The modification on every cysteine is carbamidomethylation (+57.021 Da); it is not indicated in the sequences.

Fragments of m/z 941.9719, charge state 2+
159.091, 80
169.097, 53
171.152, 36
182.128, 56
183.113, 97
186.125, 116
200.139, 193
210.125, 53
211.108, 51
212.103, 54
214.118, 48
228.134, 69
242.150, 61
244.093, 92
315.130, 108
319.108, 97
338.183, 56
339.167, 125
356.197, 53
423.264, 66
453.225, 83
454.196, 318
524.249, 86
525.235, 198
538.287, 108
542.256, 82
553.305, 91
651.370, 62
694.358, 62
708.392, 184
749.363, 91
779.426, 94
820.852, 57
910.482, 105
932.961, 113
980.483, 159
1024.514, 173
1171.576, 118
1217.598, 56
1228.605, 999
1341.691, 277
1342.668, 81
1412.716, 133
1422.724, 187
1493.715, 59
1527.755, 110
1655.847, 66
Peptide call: QVQDAIGFNMAGLDYLK (0.99)
Molecular formula: C84H131N21O26S | Mass error: -0.1 ppm | Matched intensity: 73% | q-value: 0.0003 | From protein: WD repeat-containing protein 3 (Wdr3, Q8BHB4) | Location: 889-905 | Taxon: Mus musculus | Order not fixed by the main ion series: Q1-V2, Y15-K17
Marked peaks:
y11	1228.61
b4-NH3	454.20
y12	1341.69
b5-NH3	525.24
a2	200.14
y6	708.39
y9	1024.51
y13	1412.72
b3-NH3	339.17
y10	1171.58
precursor-H2O²⁺	932.96
y14	1527.76
int. QDA	315.13
y4	538.29
y8	910.48
y7	779.43
int. QD	244.09
b5-H2O	524.25
b5	542.26
b2	228.13
y3	423.26
y5	651.37
b7-H2O	694.36
int. AIG	242.15
b3-H2O	338.18
b3	356.20
b2-H2O	210.13
b2-NH3	211.11

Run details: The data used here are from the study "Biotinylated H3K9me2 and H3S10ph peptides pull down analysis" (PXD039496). Sample organism: Mus musculus. Recorded for this sample: strain: EGFP-SSC cell line; material: spermatogonial stem cell lysate; treatment: H3K9me2 peptide bait; time: 48 h differentiation co-culture; extract: biotin-streptavidin peptide pull-down, on-bead digest. The protease used was trypsin. Note that the instrument was Orbitrap Fusion Lumos. Where isotope peaks gave a fragment's charge, it was converted to its singly charged m/z.